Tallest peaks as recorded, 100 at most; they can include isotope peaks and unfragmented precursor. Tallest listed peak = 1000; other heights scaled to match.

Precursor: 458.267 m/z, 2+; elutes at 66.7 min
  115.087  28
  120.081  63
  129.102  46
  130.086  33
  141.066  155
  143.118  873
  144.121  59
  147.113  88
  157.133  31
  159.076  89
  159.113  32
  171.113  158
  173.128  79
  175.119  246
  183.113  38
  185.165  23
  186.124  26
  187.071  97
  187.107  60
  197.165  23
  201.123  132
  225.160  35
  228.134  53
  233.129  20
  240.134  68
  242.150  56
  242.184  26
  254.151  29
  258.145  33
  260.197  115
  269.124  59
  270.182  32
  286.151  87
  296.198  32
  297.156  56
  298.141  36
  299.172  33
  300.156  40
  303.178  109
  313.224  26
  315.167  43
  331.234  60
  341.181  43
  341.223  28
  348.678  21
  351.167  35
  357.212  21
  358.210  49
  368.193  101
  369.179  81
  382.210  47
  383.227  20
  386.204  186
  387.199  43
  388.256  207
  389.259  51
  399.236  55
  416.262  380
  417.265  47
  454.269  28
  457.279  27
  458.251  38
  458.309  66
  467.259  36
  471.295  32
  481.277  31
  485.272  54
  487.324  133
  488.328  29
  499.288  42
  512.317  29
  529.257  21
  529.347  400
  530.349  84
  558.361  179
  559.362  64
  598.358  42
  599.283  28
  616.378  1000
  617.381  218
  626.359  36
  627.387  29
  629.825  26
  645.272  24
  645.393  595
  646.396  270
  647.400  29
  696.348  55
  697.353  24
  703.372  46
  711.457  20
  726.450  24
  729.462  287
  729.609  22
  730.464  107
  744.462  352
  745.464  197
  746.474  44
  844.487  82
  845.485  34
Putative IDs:
1. ADLSILQR: 99%
PTMs: none
Chemical formula: C39H70N12O13
Share of listed intensity explained: 36%
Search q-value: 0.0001
Source protein: Bifunctional (p)ppGpp synthase/hydrolase RelA (relA, P9WHG9)
Protein positions: 26-33
Species: Mycobacterium tuberculosis
Order not fixed by the main ion series: none
Ion assignments:
y5: 616.378
y4: 529.347
y3: 416.262
y6: 729.462
y1: 175.119
y5 isotope: 617.381
y2: 303.178
y6 isotope: 730.464
b2: 187.071
a2: 159.076
y2-NH3: 286.151
y4 isotope: 530.349
y7: 844.487
b4-H2O: 369.179
y3-NH3: 399.236
y3 isotope: 417.265
b3: 300.156
y7 isotope: 845.485
y4-NH3: 512.317
y6-H2O: 711.457
Likely also present: GIVSAVGAIK (2+), giving y1 147.113, b2 171.113, y2 260.197, b3 270.182, y3 331.234, b4 357.212, y4 388.256, y5 487.324, y6 558.361, y7 645.393, y8 744.462

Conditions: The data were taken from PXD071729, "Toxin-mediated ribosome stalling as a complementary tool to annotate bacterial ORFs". Taxonomy: Mycobacterium tuberculosis H37Rv. Enzyme used for proteolysis: trypsin. MS instrument: Orbitrap Eclipse.